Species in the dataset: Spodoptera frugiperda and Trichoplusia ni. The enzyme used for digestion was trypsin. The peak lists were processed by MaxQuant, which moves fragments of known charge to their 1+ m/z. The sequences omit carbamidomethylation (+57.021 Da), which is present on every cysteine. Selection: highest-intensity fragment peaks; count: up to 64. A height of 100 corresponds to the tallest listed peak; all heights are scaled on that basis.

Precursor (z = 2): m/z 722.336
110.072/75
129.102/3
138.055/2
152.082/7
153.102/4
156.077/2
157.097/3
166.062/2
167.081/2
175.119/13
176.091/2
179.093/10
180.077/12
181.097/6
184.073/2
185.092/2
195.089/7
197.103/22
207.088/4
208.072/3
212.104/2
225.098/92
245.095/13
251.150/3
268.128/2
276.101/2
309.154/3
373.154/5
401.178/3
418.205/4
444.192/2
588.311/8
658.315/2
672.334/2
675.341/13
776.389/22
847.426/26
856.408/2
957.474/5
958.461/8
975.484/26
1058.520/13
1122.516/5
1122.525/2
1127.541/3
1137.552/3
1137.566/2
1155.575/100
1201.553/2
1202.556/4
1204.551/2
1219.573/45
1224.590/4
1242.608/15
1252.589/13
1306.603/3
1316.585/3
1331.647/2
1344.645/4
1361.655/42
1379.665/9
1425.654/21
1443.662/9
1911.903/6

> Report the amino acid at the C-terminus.
The residue is arginine (R).

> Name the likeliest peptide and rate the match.
HSPM[+15.9949]QATSGINER, 99%

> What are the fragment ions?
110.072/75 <H immonium>
129.102/3 <n/a>
138.055/2 <n/a>
152.082/7 <n/a>
153.102/4 <n/a>
156.077/2 <n/a>
157.097/3 <internal-SP-CO>
166.062/2 <n/a>
167.081/2 <internal-SP-H2O>
175.119/13 <y1>
176.091/2 <n/a>
179.093/10 <n/a>
180.077/12 <n/a>
181.097/6 <n/a>
184.073/2 <n/a>
185.092/2 <internal-SP>
195.089/7 <n/a>
197.103/22 <a2>
207.088/4 <b2-H2O>
208.072/3 <n/a>
212.104/2 <n/a>
225.098/92 <b2>
245.095/13 <internal-PM[+15.9949]>
251.150/3 <n/a>
268.128/2 <n/a>
276.101/2 <internal-M[+15.9949]Q>
309.154/3 <n/a>
373.154/5 <internal-PM[+15.9949]Q>
401.178/3 <y3-NH3>
418.205/4 <y3>
444.192/2 <internal-PM[+15.9949]QA>
588.311/8 <y5>
658.315/2 <y6-NH3>
672.334/2 <n/a>
675.341/13 <y6>
776.389/22 <y7>
847.426/26 <y8>
856.408/2 <n/a>
957.474/5 <y9-H2O>
958.461/8 <y9-NH3>
975.484/26 <y9>
1058.520/13 <y10-CH4SO>
1122.516/5 <n/a>
1122.525/2 <y10>
1127.541/3 <n/a>
1137.552/3 <n/a>
1137.566/2 <n/a>
1155.575/100 <y11-CH4SO>
1201.553/2 <y11-H2O>
1202.556/4 <y11-NH3>
1204.551/2 <n/a>
1219.573/45 <y11>
1224.590/4 <n/a>
1242.608/15 <y12-CH4SO>
1252.589/13 <n/a>
1306.603/3 <y12>
1316.585/3 <n/a>
1331.647/2 <n/a>
1344.645/4 <n/a>
1361.655/42 <n/a>
1379.665/9 <n/a>
1425.654/21 <n/a>
1443.662/9 <precursor>
1911.903/6 <n/a>